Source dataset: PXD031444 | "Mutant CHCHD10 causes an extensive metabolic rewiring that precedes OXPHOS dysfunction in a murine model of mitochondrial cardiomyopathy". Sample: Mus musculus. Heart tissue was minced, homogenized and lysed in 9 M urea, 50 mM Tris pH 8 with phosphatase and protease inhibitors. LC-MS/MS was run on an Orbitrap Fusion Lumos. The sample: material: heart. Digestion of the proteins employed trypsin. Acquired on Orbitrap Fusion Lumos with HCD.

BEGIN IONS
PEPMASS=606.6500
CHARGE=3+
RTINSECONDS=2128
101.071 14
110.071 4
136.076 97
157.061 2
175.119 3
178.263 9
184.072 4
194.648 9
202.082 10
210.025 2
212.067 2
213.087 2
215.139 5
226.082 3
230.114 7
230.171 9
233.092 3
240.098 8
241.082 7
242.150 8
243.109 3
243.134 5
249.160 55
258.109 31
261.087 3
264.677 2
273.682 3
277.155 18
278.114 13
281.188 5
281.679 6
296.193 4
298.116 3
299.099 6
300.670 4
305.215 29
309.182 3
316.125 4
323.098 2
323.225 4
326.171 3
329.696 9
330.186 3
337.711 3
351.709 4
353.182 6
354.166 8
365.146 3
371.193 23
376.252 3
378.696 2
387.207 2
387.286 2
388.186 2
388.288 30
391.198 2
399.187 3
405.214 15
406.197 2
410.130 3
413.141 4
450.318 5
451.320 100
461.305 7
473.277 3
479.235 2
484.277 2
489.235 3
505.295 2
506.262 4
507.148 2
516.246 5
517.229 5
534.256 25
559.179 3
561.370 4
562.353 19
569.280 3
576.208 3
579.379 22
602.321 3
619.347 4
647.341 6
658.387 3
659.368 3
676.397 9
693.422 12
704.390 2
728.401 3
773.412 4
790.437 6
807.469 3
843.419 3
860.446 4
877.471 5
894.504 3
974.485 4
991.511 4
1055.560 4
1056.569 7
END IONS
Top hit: YLQEIYNSNNQK[+304.2071]
Probability: 99%
Lower-ranked matches: none in contention
Mods: a TMTpro tag on K12; Error: +0.1 ppm; Matched intensity: 72%; Bonds covered: 9 of 11; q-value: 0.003; Taxon: Mus musculus; Stretches of unproven order: Y1-L2, Y6-N7
Annotated peaks: y1 (451.32), immonium Y (136.08), a2 (249.16), int. QE (258.11), tag ion (305.22), b4 (534.26), int. LQE (371.19), y2 (579.38), y2-NH3 (562.35), b2 (277.16), b3 (405.21), immonium Q (101.07), int. YN (278.11), y3 (693.42), int. NS (202.08), y3-NH3 (676.40), int. LQ (242.15), int. QE-H2O (240.10), int. QE-CO (230.11), y4-NH3 (790.44), int. LQE-H2O (353.18), b5 (647.34), y2-NH3^2 (281.68), int. EI (243.13), b4-H2O (516.25), b4-NH3 (517.23), y5-NH3 (877.47), int. EI-CO (215.14), y2-H2O (561.37), int. NS-H2O (184.07), a5 (619.35), int. NSN (316.13), a4 (506.26), y6-NH3 (991.51), int. YNS (365.15), y4 (807.47), y5 (894.50), int. NQ (243.11), int. NSN-H2O (298.12), b3-H2O (387.21), b3-NH3 (388.19), int. EIY (406.20), int. IYN (391.20), int. LQEI (484.28)